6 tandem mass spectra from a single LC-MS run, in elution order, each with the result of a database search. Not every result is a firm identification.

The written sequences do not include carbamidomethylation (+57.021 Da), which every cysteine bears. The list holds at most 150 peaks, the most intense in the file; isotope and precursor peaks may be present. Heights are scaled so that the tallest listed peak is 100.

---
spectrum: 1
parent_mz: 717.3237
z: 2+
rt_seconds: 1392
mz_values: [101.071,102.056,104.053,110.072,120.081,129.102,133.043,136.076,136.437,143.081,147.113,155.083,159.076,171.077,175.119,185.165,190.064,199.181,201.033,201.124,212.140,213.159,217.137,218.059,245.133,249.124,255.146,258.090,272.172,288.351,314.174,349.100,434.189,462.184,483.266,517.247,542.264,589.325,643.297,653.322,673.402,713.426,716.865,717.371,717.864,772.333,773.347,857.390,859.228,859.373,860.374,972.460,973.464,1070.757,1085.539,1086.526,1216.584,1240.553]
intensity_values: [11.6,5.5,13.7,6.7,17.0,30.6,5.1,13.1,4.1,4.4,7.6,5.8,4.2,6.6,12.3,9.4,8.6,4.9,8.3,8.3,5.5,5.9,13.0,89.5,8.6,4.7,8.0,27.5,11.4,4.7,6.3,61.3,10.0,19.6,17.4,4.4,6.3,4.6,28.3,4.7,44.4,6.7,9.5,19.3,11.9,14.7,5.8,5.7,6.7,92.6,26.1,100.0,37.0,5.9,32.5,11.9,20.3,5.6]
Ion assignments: 175.119: y1, 272.172: y2, 483.266: y4, 643.297: y5, 772.333: y6, 859.373: y7, 972.460: y8, 1085.539: y9, 1216.584: y10, 218.059: b2, 349.100: b3, 462.184: b4, 255.146: y2-NH3, 190.064: a2, 434.189: a4, 201.124: IS internal, 217.137: MI-CO internal, 245.133: MI internal, 258.090: CP internal, 102.056: imm. E, 104.053: imm. M, 133.043: imm. C(cam), 860.374: y7 iso1, 973.464: y8 iso1
Assignment: GCMIISECPNPR
Assignment confidence: 99%
Calculated monoisotopic mass: 1432.6261 Da | Mass error: +4.7 ppm | Backbone bonds with an ion: 9 of 11 | Measured neutral mass: 1432.633 Da

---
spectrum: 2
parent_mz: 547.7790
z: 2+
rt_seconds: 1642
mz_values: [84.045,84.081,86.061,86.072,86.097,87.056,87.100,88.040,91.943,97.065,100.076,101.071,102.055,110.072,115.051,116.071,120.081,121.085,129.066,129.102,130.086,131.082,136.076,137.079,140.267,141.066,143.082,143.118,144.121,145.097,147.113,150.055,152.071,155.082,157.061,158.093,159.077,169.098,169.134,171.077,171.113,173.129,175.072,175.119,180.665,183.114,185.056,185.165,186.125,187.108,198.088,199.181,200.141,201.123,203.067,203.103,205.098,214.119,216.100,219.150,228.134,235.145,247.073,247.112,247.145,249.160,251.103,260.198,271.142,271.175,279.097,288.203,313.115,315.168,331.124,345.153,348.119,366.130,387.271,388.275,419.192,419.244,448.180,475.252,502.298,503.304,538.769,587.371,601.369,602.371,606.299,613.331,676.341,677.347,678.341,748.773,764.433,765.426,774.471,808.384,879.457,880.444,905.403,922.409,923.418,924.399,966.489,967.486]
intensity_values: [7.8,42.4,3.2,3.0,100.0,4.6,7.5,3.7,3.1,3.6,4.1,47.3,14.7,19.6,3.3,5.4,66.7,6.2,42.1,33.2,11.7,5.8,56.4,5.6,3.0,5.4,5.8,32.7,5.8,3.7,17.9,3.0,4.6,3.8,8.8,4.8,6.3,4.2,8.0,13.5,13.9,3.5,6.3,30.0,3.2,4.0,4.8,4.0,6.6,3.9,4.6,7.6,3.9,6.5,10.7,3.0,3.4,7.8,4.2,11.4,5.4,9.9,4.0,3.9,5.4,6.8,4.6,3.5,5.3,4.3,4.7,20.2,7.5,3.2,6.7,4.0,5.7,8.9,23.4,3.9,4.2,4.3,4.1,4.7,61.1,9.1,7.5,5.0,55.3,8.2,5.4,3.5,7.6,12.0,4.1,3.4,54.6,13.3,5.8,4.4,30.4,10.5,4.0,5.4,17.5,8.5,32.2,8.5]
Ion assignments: 175.119: y1, 288.203: y2, 387.271: y3, 502.298: y4, 601.369: y5, 764.433: y6, 879.457: y7, 966.489: y8, 129.066: b2, 216.100: b3, 331.124: b4, 158.093: y1-NH3, 271.175: y2-NH3, 198.088: b3-H2O, 313.115: b4-H2O, 101.071: a2, 538.769: p-H2O^2+, 131.082: AS-CO internal, 141.066: AS-H2O internal, 159.077: AS internal, 175.072: SD-CO internal, 185.056: SD-H2O internal, 203.067: SD internal, 251.103: DY-CO internal, 279.097: DY internal, 348.119: SDY-H2O internal, 366.130: SDY internal, 86.097: imm. L/I, 88.040: imm. D, 136.076: imm. Y, 87.100: imm. L/I iso1, 137.079: imm. Y iso1, 388.275: y3 iso1, 503.304: y4 iso1, 602.371: y5 iso1, 967.486: y8 iso1
Assignment: GASDYVDVIR
Assignment confidence: 99%
Calculated monoisotopic mass: 1093.5404 Da | Mass error: +2.8 ppm | Backbone bonds with an ion: 8 of 9 | Measured neutral mass: 1093.543 Da

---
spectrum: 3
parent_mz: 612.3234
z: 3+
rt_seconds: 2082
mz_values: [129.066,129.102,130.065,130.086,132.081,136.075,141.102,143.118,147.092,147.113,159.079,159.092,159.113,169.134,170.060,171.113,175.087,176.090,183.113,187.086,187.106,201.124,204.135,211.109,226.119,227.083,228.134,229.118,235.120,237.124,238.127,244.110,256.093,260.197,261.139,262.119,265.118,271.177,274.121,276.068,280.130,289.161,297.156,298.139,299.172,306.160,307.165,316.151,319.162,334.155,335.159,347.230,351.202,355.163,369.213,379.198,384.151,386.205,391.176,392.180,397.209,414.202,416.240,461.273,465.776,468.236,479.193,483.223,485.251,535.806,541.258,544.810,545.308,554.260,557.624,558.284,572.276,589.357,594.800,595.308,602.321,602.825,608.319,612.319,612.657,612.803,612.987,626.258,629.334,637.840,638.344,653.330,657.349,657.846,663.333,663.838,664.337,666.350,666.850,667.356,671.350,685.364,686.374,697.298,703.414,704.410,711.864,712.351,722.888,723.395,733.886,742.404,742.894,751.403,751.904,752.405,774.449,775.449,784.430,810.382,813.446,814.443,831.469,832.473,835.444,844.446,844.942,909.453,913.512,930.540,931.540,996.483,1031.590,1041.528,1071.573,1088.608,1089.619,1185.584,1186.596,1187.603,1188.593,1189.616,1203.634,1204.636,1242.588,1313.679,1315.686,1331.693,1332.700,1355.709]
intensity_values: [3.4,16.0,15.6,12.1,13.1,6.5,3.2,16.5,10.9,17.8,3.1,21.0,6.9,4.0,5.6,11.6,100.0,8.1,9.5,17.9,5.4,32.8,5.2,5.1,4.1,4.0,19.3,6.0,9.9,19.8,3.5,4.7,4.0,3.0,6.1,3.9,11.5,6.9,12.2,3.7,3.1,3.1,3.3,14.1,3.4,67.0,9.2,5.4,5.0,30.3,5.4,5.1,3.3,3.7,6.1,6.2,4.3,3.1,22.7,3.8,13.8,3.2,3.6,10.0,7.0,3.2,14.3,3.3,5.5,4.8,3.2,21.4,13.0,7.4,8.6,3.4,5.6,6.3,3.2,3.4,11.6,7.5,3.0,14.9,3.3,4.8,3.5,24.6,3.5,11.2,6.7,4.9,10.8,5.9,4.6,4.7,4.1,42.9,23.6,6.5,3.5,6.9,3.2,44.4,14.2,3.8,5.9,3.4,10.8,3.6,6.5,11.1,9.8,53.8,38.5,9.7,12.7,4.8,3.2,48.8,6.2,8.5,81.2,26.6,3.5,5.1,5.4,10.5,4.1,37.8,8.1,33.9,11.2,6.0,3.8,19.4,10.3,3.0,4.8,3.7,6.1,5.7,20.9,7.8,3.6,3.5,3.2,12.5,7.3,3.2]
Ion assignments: 147.113: y1, 260.197: y2, 347.230: y3, 461.273: y4, 703.414: y6, 774.449: y7, 831.469: y8, 416.240: y8^2+, 930.540: y9, 465.776: y9^2+, 1031.590: y10, 1088.608: y11, 544.810: y11^2+, 1203.634: y12, 602.321: y12^2+, 637.840: y13^2+, 1331.693: y14, 666.350: y14^2+, 722.888: y15^2+, 751.403: y16^2+, 844.446: y17^2+, 334.155: b2, 391.176: b3, 129.102: y1-H2O, 130.086: y1-NH3, 814.443: y8-NH3, 913.512: y9-NH3, 1071.573: y11-NH3, 535.806: y11-H2O^2+, 1313.679: y14-H2O, 657.349: y14-H2O^2+, 742.404: y16-H2O^2+, 742.894: y16-NH3^2+, 835.444: y17-H2O^2+, 306.160: a2, 612.319: p^3+, 129.066: GA internal, 143.118: GL-CO internal, 171.113: GL internal, 183.113: TV-H2O internal, 201.124: TV internal, 228.134: GLG internal, 244.110: WG internal, 299.172: GLGA internal, 159.092: imm. W, 307.165: a2 iso1, 335.159: b2 iso1, 392.180: b3 iso1, 545.308: y11^2+ iso1, 602.825: y12^2+ iso1, 612.657: p^3+ iso1, 612.987: p^3+ iso2, 638.344: y13^2+ iso1, 657.846: y14-H2O^2+ iso1, 666.850: y14^2+ iso1, 667.356: y14^2+ iso2, 723.395: y15^2+ iso1, 751.904: y16^2+ iso1, 752.405: y16^2+ iso2, 775.449: y7 iso1, 832.473: y8 iso1, 844.942: y17^2+ iso1, 931.540: y9 iso1, 1089.619: y11 iso1, 1204.636: y12 iso1, 1332.700: y14 iso1
Assignment: FWGLGADGTVGANKNSIK
Assignment confidence: 99%
Calculated monoisotopic mass: 1833.9373 Da | Mass error: +6.0 ppm | Backbone bonds with an ion: 16 of 17 | Measured neutral mass: 1833.948 Da
Further peaks fit a co-eluting peptide: EVSVLAFCDGK (2+, m/z 612.80): 204.135: y2, 229.118: b2, 316.151: b3, 319.162: y3, 479.193: y4, 626.258: y5, 697.298: y6, 810.382: y7, 909.453: y8, 996.483: y9

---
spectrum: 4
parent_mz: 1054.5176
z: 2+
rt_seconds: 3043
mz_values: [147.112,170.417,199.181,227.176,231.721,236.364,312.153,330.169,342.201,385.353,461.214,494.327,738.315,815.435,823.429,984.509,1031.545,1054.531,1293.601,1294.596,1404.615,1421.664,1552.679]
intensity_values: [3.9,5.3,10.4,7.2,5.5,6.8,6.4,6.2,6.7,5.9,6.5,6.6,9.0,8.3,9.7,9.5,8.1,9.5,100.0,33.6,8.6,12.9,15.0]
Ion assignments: 823.429: y7, 1293.601: y11, 1421.664: y12, 1552.679: y13, 227.176: b2, 815.435: b7, 1404.615: y12-NH3, 199.181: a2, 330.169: LDT internal, 342.201: ILD internal, 1294.596: y11 iso1
Assignment: LILDTMQPEEDYAEAITR
Assignment confidence: 90%
Calculated monoisotopic mass: 2107.0143 Da | Mass error: +3.0 ppm | Backbone bonds with an ion: 5 of 17 | Measured neutral mass: 2107.021 Da

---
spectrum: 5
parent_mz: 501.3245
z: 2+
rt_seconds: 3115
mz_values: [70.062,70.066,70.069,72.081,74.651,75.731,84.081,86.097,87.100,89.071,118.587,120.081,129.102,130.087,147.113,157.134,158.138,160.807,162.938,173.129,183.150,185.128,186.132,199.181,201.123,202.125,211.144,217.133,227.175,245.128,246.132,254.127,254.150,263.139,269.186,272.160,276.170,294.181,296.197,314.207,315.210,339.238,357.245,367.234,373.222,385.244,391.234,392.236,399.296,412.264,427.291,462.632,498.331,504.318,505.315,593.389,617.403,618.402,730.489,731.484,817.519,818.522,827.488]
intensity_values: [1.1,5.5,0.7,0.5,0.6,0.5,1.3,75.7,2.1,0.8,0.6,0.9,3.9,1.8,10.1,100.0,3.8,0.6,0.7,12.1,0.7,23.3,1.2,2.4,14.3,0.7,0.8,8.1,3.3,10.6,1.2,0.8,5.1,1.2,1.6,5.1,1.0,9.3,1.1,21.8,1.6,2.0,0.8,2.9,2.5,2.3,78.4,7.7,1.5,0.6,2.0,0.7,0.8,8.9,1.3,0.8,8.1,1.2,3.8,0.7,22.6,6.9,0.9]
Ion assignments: 147.113: y1, 294.181: y2, 391.234: y3, 504.318: y4, 617.403: y5, 730.489: y6, 817.519: y7, 185.128: b2, 272.160: b3, 385.244: b4, 498.331: b5, 129.102: y1-H2O, 130.087: y1-NH3, 276.170: y2-H2O, 373.222: y3-H2O, 254.150: b3-H2O, 367.234: b4-H2O, 157.134: a2, 173.129: IS-CO internal, 183.150: IP-CO internal, 199.181: LL-CO internal, 201.123: IS internal, 211.144: IP internal, 217.133: PF-CO internal, 227.175: LL internal, 245.128: PF internal, 296.197: ISL-H2O internal, 314.207: ISL internal, 427.291: ISLL internal, 70.066: imm. P, 84.081: imm. K-NH3, 86.097: imm. L/I, 120.081: imm. F, 87.100: imm. L/I iso1, 158.138: a2 iso1, 186.132: b2 iso1, 202.125: IS internal iso1, 246.132: PF internal iso1, 315.210: ISL internal iso1, 392.236: y3 iso1, 618.402: y5 iso1, 818.522: y7 iso1
Assignment: AISLLIPFK
Assignment confidence: 99%
Calculated monoisotopic mass: 1000.6321 Da | Mass error: +2.3 ppm | Backbone bonds with an ion: 7 of 8 | Measured neutral mass: 1000.634 Da

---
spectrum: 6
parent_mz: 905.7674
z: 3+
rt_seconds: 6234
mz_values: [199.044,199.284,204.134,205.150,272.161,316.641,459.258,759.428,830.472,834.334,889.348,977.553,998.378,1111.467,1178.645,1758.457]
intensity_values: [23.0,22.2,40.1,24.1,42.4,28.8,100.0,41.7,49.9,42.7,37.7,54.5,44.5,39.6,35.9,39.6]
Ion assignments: 204.134: y2, 759.428: y8, 830.472: y9, 977.553: y10, 998.378: b9, 1111.467: b10, 272.161: y6-NH3^2+
Assignment: TGM(+15.99)SIDDFDLIEANEAFAAQSVAVGK
Assignment confidence: 60%
Measured neutral mass: 2714.280 Da

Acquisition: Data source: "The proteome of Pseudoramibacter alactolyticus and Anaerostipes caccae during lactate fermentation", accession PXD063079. Species listed for the study: Anaerostipes caccae and Pseudoramibacter alactolyticus. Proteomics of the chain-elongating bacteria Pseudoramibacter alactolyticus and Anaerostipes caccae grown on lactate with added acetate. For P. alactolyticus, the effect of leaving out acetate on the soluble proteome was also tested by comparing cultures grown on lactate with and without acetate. Conditions of this sample: material: cells; time: mid-exponential phase. The digest was prepared with trypsin. Spectra from Q Exactive, fragmentation method HCD.